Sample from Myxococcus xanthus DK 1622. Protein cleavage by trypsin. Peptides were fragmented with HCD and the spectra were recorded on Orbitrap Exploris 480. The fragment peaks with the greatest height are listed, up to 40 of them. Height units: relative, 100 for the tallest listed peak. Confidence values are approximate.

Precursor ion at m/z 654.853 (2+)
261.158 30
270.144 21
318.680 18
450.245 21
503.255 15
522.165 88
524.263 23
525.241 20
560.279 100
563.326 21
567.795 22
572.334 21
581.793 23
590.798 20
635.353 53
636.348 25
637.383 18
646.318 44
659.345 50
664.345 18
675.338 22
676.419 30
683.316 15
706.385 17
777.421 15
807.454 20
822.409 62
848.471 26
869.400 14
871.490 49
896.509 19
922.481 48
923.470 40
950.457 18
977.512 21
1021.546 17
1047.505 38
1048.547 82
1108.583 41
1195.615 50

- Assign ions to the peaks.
  664.345 (y(5)); 777.421 (y(6) +L); 848.471 (y(7) +A); 977.512 (y(8) +E); 1048.547 (y(9) +A); 1195.615 (y(10) +F); 261.158 (b(2) +IF)

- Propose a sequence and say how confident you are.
  IFAEALTMVWK (near certain, 99%)
Apparently also in the isolation window: NAHSATTWSGQYVGGAEAR [z=3] - 503.255 (y(5)); 560.279 (y(6)); 659.345 (y(7)); 822.409 (y(8))